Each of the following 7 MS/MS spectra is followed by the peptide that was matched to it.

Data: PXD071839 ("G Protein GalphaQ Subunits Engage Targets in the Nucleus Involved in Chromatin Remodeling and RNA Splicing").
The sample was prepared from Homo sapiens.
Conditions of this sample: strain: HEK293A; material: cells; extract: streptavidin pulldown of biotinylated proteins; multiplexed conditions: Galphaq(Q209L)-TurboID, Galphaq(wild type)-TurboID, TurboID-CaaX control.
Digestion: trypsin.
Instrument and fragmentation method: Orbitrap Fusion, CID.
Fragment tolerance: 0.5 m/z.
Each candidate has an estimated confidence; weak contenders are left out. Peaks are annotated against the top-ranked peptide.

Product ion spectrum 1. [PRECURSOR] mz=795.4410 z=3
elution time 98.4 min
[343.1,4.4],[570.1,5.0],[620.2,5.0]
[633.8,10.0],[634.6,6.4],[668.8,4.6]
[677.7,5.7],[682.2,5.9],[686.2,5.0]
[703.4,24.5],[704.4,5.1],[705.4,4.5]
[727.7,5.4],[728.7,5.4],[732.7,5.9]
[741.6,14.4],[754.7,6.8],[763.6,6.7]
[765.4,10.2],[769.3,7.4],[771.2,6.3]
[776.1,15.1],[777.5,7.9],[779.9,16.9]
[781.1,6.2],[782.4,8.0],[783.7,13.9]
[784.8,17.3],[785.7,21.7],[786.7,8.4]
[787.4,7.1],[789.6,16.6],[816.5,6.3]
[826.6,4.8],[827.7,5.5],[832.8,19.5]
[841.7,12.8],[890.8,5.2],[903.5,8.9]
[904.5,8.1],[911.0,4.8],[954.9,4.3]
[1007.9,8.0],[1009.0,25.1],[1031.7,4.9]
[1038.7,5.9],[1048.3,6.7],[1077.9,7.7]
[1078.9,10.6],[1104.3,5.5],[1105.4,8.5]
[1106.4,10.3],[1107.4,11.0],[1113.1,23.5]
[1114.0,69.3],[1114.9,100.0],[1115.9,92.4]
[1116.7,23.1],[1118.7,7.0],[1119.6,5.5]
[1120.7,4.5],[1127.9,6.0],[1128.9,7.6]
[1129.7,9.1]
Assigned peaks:
mz,ion
703.4,y6
816.5,y7
903.5,y8
1031.7,y9
1118.7,y10
633.8,b9++
741.6,b11++
841.7,b13++
686.2,y6-NH3
782.4,b5-NH3
776.1,b12-H2O++
789.6,p-H2O+++
704.4,y6 13C
1119.6,y10 13C
Likeliest peptide: [TMTpro]-GSRPPLILQSQSLPC[Carbamidomethyl]SSPR
Match confidence: very likely
Mass error: +1.9 ppm; Matched intensity: 17%; Taxon: Homo sapiens

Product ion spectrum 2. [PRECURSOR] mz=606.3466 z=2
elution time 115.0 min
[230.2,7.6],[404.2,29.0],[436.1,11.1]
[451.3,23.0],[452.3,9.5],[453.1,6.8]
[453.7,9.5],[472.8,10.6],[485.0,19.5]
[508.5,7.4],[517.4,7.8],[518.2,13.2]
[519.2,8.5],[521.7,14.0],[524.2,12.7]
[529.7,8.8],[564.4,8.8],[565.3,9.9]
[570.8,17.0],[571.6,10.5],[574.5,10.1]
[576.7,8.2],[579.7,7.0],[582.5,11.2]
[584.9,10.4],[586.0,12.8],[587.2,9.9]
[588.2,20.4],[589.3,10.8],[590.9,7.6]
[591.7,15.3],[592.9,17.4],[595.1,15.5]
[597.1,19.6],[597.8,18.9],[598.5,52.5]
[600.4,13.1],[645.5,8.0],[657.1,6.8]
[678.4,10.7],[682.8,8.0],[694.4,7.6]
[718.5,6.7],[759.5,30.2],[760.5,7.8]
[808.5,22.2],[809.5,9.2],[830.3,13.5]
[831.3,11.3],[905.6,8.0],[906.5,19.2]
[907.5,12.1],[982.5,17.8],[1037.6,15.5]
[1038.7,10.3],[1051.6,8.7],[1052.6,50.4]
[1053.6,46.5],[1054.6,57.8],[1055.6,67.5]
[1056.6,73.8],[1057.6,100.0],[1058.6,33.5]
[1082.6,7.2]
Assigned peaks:
mz,ion
694.4,y5
808.5,y6
404.2,b1
518.2,b2
759.5,b4
906.5,b5
1037.6,b6
760.5,b4 13C
809.5,y6 13C
907.5,b5 13C
1038.7,b6 13C
Likeliest peptide: [TMTpro]-VNIQFMR
Match confidence: very likely
Mass error: -2.5 ppm; Matched intensity: 15%; Taxon: Homo sapiens

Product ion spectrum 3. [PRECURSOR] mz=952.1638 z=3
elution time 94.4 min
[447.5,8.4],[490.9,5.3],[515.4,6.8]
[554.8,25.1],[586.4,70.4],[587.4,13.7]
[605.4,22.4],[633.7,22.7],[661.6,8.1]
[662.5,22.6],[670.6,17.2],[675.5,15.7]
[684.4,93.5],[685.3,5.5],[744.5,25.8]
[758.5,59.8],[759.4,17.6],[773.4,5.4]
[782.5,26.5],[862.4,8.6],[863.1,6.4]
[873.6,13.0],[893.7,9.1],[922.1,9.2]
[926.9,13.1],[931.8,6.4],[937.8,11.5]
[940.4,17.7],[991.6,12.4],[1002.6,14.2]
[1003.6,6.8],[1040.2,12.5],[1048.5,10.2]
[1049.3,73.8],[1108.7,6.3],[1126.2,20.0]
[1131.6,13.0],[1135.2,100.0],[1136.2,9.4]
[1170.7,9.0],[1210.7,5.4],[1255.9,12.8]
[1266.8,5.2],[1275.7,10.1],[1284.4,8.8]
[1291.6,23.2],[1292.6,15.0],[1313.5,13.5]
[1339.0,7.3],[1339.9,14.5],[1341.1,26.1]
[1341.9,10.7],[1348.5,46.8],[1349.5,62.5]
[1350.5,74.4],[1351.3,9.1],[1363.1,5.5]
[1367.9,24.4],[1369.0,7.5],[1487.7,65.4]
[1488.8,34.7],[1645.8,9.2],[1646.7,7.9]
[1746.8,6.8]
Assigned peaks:
mz,ion
515.4,y5
586.4,y6
758.5,y8
873.6,y9
1002.6,y10
1131.6,y11
1291.6,y12
1487.7,y14
744.5,y14++
1645.8,y16
1746.8,y17
937.8,y18++
893.7,b3
447.5,b3++
490.9,b4++
1108.7,b5
554.8,b5++
605.4,b6++
1266.8,b7
1367.9,b8
782.5,b10++
862.4,b11++
926.9,b12++
991.6,b13++
1049.3,b14++
1135.2,b16++
1170.7,b17++
1255.9,b19++
1284.4,b20++
1341.1,b21++
1040.2,b14-H2O++
1126.2,b16-H2O++
1339.9,a8
684.4,b8++ or y7-NH3
587.4,y6 13C
759.4,y8 13C
1003.6,y10 13C
1292.6,y12 13C
1369.0,b8 13C
1488.8,y14 13C
1646.7,y16 13C
Likeliest peptide: [TMTpro]-K[TMTpro]GVSQTGTPVC[Carbamidomethyl]EEDGDAGLGIR
Match confidence: near certain
Mass error: -3.2 ppm; Matched intensity: 71%; Taxon: Homo sapiens

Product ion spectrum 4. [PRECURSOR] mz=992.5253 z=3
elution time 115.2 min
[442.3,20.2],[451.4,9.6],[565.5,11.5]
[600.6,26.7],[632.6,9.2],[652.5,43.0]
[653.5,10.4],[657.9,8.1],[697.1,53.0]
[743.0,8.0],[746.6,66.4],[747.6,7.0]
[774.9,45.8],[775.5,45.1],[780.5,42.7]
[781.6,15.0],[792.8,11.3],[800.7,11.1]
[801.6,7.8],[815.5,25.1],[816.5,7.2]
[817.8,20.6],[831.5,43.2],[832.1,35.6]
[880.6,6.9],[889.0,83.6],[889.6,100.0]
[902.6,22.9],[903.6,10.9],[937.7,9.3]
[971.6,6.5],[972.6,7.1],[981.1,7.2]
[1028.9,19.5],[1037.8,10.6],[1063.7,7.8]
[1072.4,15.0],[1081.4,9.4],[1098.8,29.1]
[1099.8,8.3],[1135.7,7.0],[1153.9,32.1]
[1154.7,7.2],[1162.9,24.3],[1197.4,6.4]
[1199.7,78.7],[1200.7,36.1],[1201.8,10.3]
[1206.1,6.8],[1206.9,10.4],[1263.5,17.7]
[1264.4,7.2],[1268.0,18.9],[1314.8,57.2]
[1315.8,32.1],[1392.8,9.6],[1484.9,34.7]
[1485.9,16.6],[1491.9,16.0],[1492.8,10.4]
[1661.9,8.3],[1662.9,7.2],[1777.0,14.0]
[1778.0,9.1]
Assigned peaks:
mz,ion
451.4,y1
565.5,y2
815.5,y4
902.6,y5
1199.7,y8
600.6,y8++
1314.8,y9
657.9,y9++
1484.9,y11
743.0,y11++
792.8,y12++
1098.8,y17++
1268.0,y20++
442.3,b1
780.5,b4
1135.7,b7
632.6,b8++
1392.8,b9
697.1,b9++
1491.9,b10
746.6,b10++
774.9,b11++
1661.9,b12
831.5,b12++
1777.0,b13
889.0,b13++
937.7,b14++
1037.8,b16++
1081.4,b17++
1206.1,b19++
1263.5,b20++
971.6,y6-H2O
972.6,y6-NH3
1028.9,b16-H2O++
1072.4,b17-H2O++
652.5,y3 or b3
1153.9,b18-H2O++ or y18-H2O++
1162.9,y18++ or b18++
781.6,b4 13C
816.5,y4 13C
903.6,y5 13C
1200.7,y8 13C
1315.8,y9 13C
1485.9,y11 13C
1492.8,b10 13C
1662.9,b12 13C
1778.0,b13 13C
Likeliest peptide: [TMTpro]-HPLQPEEQEVGIDPLSSYSNK[TMTpro]
Match confidence: near certain
Mass error: +0.3 ppm; Matched intensity: 78%; Taxon: Homo sapiens

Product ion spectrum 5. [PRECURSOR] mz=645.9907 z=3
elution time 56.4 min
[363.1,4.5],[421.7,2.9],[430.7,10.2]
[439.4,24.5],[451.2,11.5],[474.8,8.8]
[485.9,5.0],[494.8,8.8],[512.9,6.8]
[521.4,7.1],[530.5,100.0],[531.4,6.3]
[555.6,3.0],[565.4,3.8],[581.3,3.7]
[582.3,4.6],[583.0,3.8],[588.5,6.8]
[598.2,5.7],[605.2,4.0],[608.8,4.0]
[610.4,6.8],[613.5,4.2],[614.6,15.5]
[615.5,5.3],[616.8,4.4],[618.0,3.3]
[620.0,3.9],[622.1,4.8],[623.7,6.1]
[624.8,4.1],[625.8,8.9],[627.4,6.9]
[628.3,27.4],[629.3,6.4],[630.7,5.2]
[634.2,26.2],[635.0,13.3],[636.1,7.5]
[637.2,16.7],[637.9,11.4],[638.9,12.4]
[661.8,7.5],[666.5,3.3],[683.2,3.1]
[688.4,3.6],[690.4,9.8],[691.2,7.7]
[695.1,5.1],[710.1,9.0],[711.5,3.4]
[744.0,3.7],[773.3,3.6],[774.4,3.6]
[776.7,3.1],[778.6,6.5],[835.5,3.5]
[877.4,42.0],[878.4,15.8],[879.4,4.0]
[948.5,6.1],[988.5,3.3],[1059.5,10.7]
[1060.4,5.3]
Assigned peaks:
mz,ion
363.1,y3
877.4,y9
439.4,y9++
948.5,y10
474.8,y10++
582.3,y12++
588.5,b3
773.3,b5
988.5,b7
494.8,b7++
1059.5,b8
530.5,b8++
614.6,b10++
878.4,y9 13C
1060.4,b8 13C
Likeliest peptide: [TMTpro]-GPEGQSQAPASTSASTR
Match confidence: very likely
Mass error: -6.0 ppm; Matched intensity: 43%; Taxon: Homo sapiens

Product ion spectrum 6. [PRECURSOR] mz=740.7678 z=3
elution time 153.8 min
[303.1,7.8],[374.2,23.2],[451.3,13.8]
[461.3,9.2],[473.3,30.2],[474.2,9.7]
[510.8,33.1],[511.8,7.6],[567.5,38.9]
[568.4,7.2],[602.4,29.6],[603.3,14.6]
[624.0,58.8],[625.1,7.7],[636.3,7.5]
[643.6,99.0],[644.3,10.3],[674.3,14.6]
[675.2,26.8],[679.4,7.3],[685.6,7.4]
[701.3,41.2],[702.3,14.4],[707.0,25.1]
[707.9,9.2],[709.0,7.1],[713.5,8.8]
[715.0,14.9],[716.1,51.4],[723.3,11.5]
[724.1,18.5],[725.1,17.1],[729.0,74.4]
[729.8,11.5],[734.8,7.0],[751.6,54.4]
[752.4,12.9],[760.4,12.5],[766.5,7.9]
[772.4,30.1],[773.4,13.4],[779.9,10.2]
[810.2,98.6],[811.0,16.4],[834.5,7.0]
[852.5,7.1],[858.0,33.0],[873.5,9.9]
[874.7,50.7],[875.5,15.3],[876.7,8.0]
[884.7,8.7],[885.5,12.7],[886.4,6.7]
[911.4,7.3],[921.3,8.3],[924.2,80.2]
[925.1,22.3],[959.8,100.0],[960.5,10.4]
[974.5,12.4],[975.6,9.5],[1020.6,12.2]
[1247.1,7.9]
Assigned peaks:
mz,ion
303.1,y2
374.2,y3
473.3,y4
602.4,y5
701.3,y6
772.4,y7
873.5,y8
974.5,y9
724.1,y13++
461.3,b5++
1020.6,b6
510.8,b6++
567.5,b7++
624.0,b8++
760.4,b11++
810.2,b12++
874.7,b13++
924.2,b14++
959.8,b15++
715.0,y13-H2O++
716.1,b10-H2O++
751.6,b11-H2O++
734.8,p-H2O+++
474.2,y4 13C
603.3,y5 13C
702.3,y6 13C
773.4,y7 13C
975.6,y9 13C
Likeliest peptide: [TMTpro]-LIQDFVLLTTAVEVAQR
Match confidence: very likely
Mass error: -1.5 ppm; Matched intensity: 61%; Taxon: Homo sapiens

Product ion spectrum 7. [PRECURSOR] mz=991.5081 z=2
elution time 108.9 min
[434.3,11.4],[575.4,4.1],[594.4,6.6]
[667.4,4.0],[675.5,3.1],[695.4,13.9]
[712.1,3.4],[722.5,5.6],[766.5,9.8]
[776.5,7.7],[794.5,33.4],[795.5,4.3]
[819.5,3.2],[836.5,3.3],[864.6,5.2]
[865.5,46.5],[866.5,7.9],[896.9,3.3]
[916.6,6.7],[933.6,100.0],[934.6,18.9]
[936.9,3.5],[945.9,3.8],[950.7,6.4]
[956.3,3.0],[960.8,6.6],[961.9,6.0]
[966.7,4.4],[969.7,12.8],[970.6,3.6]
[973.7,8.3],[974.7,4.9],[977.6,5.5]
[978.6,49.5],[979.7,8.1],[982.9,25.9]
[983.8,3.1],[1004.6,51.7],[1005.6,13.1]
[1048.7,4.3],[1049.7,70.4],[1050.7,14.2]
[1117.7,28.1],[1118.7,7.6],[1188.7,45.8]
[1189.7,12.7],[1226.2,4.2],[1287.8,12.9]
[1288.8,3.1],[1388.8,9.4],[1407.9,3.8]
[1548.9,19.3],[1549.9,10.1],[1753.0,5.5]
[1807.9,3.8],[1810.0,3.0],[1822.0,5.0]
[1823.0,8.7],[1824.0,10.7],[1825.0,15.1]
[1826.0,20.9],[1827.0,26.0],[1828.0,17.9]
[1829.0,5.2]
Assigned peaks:
mz,ion
575.4,y5
722.5,y6
836.5,y7
933.6,y8
1004.6,y9
1117.7,y10
1188.7,y11
1287.8,y12
1388.8,y13
1548.9,y14
434.3,b1
594.4,b2
695.4,b3
794.5,b4
865.5,b5
978.6,b6
1049.7,b7
1407.9,b10
1807.9,b14
819.5,y7-NH3
916.6,y8-NH3
776.5,b4-H2O
960.8,b6-H2O
667.4,a3
766.5,a4
950.7,a6
982.9,p-H2O++
795.5,b4 13C
866.5,b5 13C
934.6,y8 13C
979.7,b6 13C
1005.6,y9 13C
1050.7,b7 13C
1189.7,y11 13C
1288.8,y12 13C
1549.9,y14 13C
Likeliest peptide: [TMTpro]-EC[Carbamidomethyl]TVALAPNFTANNR
Match confidence: near certain
Mass error: +0.2 ppm; Matched intensity: 77%; Taxon: Homo sapiens